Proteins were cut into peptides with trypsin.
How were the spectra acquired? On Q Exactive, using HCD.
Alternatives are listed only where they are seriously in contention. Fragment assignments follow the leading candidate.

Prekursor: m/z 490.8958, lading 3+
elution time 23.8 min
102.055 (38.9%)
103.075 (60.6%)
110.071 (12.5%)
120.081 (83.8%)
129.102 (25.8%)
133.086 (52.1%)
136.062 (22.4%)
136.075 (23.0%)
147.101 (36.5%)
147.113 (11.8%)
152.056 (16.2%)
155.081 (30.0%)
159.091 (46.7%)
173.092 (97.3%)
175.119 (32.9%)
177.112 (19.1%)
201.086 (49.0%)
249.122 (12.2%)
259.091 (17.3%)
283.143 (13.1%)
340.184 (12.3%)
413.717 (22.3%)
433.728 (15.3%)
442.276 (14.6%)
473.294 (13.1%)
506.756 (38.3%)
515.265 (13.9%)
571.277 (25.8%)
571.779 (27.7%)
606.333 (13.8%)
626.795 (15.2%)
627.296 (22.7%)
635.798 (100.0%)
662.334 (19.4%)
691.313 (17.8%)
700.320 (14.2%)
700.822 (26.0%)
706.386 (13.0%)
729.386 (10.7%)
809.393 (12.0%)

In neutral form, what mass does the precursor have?
The expression (m/z − 1.00728) × 3 evaluates to 1469.666 Da.

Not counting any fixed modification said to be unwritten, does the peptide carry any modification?
No, nothing to report.

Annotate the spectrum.
y1 = 175.119; y5++ = 340.184; y6++ = 413.717; y7++ = 506.756; y8++ = 571.277; y9++ = 635.798; y10++ = 700.320; b2 = 201.086; y4-NH3 = 515.265; y5-NH3 = 662.334; y6-NH3 = 809.393; y9-H2O++ = 626.795; y10-H2O++ = 691.313; a2 = 173.092; int. EE = 259.091; imm E = 102.055; imm F = 120.081; imm W = 159.091; y8++ 13C = 571.779; y9-H2O++ 13C = 627.296

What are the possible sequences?
AEEEWFFSNRR
Est. probability: 99%
Other contenders: none

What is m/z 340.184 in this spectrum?
The m/z 340.184 peak is y5++, meaning the last 5 residues (FSNRR), charge 2+.

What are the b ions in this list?
b2.